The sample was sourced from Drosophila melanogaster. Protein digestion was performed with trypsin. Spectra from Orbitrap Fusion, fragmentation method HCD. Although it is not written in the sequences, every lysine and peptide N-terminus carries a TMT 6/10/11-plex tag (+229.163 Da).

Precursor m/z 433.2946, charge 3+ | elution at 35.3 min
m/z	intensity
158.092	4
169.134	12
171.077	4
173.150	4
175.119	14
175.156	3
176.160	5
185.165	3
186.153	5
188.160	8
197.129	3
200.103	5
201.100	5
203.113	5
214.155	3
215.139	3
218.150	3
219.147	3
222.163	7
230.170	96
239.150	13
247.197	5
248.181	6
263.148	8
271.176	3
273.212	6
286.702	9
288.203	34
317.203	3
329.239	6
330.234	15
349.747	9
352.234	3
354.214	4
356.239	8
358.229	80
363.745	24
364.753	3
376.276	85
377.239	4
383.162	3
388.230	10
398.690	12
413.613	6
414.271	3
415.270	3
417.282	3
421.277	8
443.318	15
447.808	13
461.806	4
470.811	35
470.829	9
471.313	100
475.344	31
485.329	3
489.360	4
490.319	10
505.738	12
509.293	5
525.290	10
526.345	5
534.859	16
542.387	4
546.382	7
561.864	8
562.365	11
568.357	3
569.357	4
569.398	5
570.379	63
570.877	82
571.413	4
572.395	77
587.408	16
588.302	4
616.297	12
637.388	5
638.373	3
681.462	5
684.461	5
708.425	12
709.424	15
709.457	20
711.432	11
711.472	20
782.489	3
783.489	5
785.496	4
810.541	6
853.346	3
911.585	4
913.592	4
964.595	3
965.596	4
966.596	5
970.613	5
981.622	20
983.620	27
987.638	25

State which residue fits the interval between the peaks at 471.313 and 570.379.
With a residue mass of 99.068, valine (V) matches the gap of 99.066.

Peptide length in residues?
It contains 7 residues.

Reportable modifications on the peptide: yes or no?
None to report.

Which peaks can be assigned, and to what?
376.276 y1 +K, 475.344 y2 +V, 572.395 y3 +P, 286.702 y3++, 364.753 y4++ +R, 470.829 y6++ +IV, 358.229 b1 +Q, 471.313 b2 +I, 570.379 b3 +V, 363.745 b4++ +R, 461.806 b6++ +PV, 711.472 y4-NH3, 356.239 y4-NH3++, 810.541 y5-NH3, 709.457 b4-NH3, 330.234 a1, 443.318 a2, 542.387 a3, 169.134 internal PV-CO, 197.129 internal PV, 230.170 tag ion

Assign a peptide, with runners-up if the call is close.
QIVRPVK, 0.98

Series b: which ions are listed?
b1, b2, b3, b4 and b6.

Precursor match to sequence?
A theoretical m/z of 433.2955 puts the error at -2.1 ppm.

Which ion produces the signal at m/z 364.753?
Assignment for m/z 364.753: y4++, i.e. the last 4 residues (RPVK), charge 2+.

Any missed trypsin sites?
No site was missed.